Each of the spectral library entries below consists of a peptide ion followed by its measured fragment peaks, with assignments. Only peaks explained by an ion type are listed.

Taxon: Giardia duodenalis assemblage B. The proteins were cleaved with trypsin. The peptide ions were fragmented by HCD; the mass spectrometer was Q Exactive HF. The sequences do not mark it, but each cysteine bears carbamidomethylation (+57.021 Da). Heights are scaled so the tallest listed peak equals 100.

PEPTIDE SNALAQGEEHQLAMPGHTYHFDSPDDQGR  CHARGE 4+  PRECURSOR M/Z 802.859
<pre>
273.119 = 100.0 (b3)
360.199 = 37.7 (y3)
774.336 = 31.9 (y7)
864.871 = 28.5 (y15^2)
1036.432 = 21.2 (y9)
941.746 = 16.7 (y25^3)
1173.484 = 16.3 (y10)
475.225 = 16.2 (y4)
889.364 = 15.9 (y8)
930.398 = 11.3 (y16^2)
687.304 = 9.7 (y6)
1022.446 = 9.4 (y18^2)
386.205 = 9.3 (b4)
1336.555 = 9.1 (y11)
256.093 = 8.3 (b3-17)
358.210 = 8.1 (a4)
587.250 = 7.7 (y10^2)
875.386 = 7.4 (y23^3)
369.177 = 7.1 (b4-17)
1437.604 = 5.8 (y12)
255.108 = 5.8 (b3-18)
1078.483 = 5.6 (b20-17^2)
440.214 = 5.2 (b5-17)
457.240 = 5.2 (b5)
</pre>
Estimated confidence: high, 98%

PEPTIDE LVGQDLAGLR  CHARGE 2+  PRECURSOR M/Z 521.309
<pre>
86.097 = 100.0 (imm. L/I)
185.165 = 97.6 (a2)
829.453 = 80.8 (y8)
175.119 = 26.5 (y1)
213.160 = 26.1 (b2)
644.372 = 19.2 (y6)
529.346 = 12.0 (y5)
416.262 = 10.7 (y4)
345.222 = 8.2 (y3)
158.093 = 7.4 (y1-17)
88.040 = 7.1 (imm. D)
129.112 = 6.1 (imm. R)
270.182 = 5.9 (b3)
84.045 = 5.1 (imm. Q-17)
</pre>
Estimated confidence: fairly high, 90%